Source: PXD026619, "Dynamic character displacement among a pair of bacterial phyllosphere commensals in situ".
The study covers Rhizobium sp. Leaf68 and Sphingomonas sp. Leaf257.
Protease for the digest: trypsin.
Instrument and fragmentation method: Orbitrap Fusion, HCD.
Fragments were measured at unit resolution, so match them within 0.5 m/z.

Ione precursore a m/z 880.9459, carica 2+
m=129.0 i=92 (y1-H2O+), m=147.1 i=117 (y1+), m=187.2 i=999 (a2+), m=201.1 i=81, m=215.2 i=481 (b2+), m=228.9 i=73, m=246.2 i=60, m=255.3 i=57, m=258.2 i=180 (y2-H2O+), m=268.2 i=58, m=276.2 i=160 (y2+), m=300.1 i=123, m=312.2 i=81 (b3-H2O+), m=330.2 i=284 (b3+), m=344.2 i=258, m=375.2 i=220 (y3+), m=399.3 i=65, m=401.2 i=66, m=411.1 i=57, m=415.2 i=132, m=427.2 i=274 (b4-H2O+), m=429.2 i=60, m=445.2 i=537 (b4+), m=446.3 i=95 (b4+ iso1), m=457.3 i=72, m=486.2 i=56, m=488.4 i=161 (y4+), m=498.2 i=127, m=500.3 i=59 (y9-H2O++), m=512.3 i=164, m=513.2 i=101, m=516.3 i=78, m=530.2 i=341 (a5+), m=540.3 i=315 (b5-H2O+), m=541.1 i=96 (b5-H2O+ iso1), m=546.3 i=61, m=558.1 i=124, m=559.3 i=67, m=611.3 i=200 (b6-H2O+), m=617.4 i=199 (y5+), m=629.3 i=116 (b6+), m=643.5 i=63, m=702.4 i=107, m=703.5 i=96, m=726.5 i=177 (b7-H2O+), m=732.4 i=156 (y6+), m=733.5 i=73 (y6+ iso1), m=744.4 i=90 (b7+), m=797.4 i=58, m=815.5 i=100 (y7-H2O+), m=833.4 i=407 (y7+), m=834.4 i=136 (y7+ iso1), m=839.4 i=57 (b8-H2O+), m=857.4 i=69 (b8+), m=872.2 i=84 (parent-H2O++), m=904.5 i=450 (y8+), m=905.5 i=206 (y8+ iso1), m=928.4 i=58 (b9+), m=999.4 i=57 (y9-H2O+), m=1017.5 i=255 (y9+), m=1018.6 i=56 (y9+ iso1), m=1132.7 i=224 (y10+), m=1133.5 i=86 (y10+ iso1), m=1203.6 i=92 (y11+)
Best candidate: TLDDLADLATDELVEK (firm)
Modifications: none | Elemental formula: C75H125N17O31 | Monoisotopic mass: 1759.8727 Da | Error: +2.6 ppm | Matched intensity: 78% | Order not shown by the fragments: T1-L2